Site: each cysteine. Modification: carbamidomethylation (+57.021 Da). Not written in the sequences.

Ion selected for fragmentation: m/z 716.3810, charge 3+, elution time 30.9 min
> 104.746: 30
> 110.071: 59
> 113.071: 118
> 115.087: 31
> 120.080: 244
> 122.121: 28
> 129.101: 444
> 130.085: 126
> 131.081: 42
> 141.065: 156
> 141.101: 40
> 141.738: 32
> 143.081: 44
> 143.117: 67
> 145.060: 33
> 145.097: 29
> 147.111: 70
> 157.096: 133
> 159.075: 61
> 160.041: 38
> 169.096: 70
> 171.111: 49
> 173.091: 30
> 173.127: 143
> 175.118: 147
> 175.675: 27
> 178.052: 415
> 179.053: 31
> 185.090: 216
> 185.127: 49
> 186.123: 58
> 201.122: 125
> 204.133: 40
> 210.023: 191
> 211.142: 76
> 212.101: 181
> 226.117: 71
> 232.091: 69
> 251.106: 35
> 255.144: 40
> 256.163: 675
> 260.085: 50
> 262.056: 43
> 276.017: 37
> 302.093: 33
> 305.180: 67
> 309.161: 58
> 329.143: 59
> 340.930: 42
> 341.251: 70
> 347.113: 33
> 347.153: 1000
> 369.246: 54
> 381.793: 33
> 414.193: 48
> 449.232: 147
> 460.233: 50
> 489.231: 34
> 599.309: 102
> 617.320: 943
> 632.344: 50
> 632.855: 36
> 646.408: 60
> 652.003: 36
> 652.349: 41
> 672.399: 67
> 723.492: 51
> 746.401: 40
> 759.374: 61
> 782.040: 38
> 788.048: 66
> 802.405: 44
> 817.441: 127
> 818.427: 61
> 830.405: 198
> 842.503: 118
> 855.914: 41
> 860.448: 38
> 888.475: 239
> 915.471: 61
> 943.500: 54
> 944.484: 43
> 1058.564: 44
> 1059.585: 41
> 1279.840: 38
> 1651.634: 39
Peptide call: GTAFKDKNNLGIATVPAGSTGK (confidence 0.90)
Molecular formula: C93H155N27O31
Precursor error: -7.9 ppm
Share of listed intensity explained: 36%
Bond coverage: 9 of 21
From protein: Maltose-binding protein (malE, Q7AKP1)
Protein positions: 278-299
Species: Streptomyces coelicolor
What each peak is: y7 at 617.32, y1-H2O at 129.10, F immonium at 120.08, y10 at 888.48, b3-H2O at 212.10, b2-H2O at 141.07, y5 at 449.23, y9 at 817.44, y1-NH3 at 130.09, y7-H2O at 599.31, int. PAG at 226.12, y1 at 147.11, y3 at 305.18, b2 at 159.08, y2-H2O at 186.12, y7²⁺ at 309.16, int. PAGST at 414.19, y12 at 1058.56, a2 at 131.08, y2 at 204.13

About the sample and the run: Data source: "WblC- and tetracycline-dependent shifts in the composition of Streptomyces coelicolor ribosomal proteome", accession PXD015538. Species of origin: Streptomyces coelicolor A3(2). The study tests whether the antibiotic-responsive transcription factor WblC (WhiB7) changes the protein composition of ribosomes during tetracycline stress in Streptomyces coelicolor. 70S ribosome fractions from untreated wild type, tetracycline-treated wild type and tetracycline-treated ΔwblC cells were compared by label-free quantitative proteomics. Peptides were produced with trypsin as the protease. How were the spectra acquired? On Q Exactive, using HCD.